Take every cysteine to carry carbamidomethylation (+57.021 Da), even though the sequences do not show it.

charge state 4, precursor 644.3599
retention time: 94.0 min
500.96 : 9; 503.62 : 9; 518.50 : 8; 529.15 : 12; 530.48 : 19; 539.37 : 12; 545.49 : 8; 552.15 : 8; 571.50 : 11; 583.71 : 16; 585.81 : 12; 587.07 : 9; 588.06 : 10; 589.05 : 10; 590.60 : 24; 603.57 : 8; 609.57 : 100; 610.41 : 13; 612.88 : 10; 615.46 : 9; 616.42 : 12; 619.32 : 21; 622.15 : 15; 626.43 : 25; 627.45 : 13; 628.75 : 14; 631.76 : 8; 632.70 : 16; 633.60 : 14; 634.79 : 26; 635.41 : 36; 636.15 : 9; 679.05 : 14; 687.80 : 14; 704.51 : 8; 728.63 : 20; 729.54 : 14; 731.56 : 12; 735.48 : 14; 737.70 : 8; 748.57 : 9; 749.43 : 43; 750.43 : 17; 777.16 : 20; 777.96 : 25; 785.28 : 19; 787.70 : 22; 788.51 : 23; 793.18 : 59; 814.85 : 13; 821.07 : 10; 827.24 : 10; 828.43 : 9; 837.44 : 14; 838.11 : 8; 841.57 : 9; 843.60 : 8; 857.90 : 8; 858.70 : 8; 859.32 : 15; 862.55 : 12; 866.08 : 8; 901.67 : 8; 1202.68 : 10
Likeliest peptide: TPQHVADIKEVADGIVIGSEIVKR, near certain, 99%
Mods: none
Elemental formula: C113H192N32O36
Calculated mass: 2573.4177 Da
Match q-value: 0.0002
Taxon: Staphylococcus aureus
Assigned peaks:
  609.57 y17 3+
  793.18 y15 2+
  749.43 b7
  626.43 y5-H2O
  788.51 y7
  728.63 y14 2+
  750.43 b7 13C
  679.05 y13 2+
  837.44 b16 2+
  627.45 y5-H2O 13C
  616.42 b6-H2O
  731.56 y6 or b14 2+
  862.55 b8
  901.67 y8
  704.51 y20 3+
  545.49 b5-H2O

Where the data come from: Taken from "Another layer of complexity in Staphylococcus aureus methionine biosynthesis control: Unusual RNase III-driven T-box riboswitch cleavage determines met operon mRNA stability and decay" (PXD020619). The biological material was derived from Staphylococcus aureus subsp. aureus str. Newman. Recorded for this sample: strain: Newman; material: cells; medium: chemically defined medium without methionine; treatment: methionine addition after methionine deprivation; dose: 10 mM methionine; time: 60 min after methionine addition; method: Orbitrap Elite, label-free. Peptides were produced with trypsin as the protease. Method used for fragmentation: CID. Fragment m/z values are accurate only to about 0.5.